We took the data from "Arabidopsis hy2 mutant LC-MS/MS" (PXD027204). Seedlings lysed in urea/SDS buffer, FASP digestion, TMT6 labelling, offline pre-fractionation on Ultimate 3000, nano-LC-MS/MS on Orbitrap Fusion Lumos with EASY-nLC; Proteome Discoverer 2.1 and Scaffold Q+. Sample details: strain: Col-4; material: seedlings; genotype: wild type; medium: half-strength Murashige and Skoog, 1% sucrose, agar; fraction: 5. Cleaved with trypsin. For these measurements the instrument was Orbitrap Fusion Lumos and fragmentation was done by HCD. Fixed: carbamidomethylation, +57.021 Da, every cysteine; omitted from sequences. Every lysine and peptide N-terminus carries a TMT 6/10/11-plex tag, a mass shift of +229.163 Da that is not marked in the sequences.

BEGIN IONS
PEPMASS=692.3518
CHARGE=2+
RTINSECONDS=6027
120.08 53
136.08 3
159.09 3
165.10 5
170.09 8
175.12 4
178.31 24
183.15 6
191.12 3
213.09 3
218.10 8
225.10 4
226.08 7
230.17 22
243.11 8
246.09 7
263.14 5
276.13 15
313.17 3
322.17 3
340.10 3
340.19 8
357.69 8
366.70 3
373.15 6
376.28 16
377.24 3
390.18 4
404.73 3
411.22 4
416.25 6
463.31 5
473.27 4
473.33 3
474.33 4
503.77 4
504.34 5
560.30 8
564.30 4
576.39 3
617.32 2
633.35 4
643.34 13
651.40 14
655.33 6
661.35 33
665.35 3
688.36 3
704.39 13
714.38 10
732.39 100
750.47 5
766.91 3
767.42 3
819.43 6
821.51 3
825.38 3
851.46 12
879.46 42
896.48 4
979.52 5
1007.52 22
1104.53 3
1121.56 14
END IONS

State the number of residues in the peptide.
Residue count: 10.

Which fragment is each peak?
m/z 263.14: y2
m/z 416.25: b1
m/z 473.27: b2
m/z 560.30: b3
m/z 661.35: b4
m/z 732.39: b5
m/z 879.46: b6
m/z 1007.52: b7
m/z 1121.56: b8
m/z 643.34: b4-H2O
m/z 714.38: b5-H2O
m/z 1104.53: b8-NH3
m/z 633.35: a4
m/z 704.39: a5
m/z 851.46: a6
m/z 979.52: a7
m/z 218.10: internal NM-CO
m/z 243.11: internal QN
m/z 246.09: internal NM
m/z 276.13: internal FQ
m/z 390.18: internal FQN
m/z 120.08: immonium F
m/z 159.09: immonium W
m/z 230.17: intact tag

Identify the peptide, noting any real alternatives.
WGSTAFQNML (99%)

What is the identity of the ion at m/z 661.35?
The signal at m/z 661.35 is annotated b4: the first 4 residues (WGST), charge 1+.

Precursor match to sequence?
The computed m/z is 692.3501; the error is therefore +2.5 ppm.

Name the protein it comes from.
Aconitate hydratase 2, mitochondrial (ACO2, Q94A28), residues 260 to 269; the same sequence is also encoded elsewhere (other genes: 4).